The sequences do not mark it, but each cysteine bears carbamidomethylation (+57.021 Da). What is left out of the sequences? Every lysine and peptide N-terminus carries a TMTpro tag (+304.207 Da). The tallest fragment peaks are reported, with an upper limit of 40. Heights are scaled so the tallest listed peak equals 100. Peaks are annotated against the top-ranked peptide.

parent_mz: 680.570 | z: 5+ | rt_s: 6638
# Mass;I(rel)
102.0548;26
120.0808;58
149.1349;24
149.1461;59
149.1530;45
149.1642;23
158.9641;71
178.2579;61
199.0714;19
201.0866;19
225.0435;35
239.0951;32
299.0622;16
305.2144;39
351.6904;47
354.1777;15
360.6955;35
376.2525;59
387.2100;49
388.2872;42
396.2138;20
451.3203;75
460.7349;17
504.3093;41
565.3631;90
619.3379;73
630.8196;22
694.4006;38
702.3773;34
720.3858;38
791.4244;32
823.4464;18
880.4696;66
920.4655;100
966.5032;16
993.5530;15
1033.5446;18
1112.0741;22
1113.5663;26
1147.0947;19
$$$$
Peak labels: 451.3203 [y1 +K], 565.3631 [y2 +N], 694.4006 [y3 +E], 823.4464 [y4 +E], 880.4696 [y5 +G], 993.5530 [y6 +L], 376.2525 [b1 +A], 504.3093 [b2 +Q], 619.3379 [b3 +D], 720.3858 [b4 +T], 791.4244 [b5 +A], 920.4655 [b6 +E], 1033.5446 [b7 +L], 1147.0947 [b18++], 702.3773 [b4-H2O], 201.0866 [AE internal], 354.1777 [PANA internal], 102.0548 [immonium E], 120.0808 [immonium F], 305.2144 [tag ion]
Best candidate: AQDTAELFFEDVRLPANALLGEENK (almost certain, 99%)
Modifications: only the fixed ones
Molecular formula: C139[13C]14H242N34[15N]4O48
Theoretical neutral mass: 3397.8015 Da
Bond coverage: 14 of 24
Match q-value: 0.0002
Observed mass: 3397.814 Da
Order taken from the database: F8-A18

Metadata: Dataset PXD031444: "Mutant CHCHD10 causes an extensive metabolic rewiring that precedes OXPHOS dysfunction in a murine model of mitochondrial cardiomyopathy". Material from Mus musculus was analysed. The proteins were cleaved with trypsin. The fragmentation method was HCD, and the measurements were made on Orbitrap Fusion Lumos.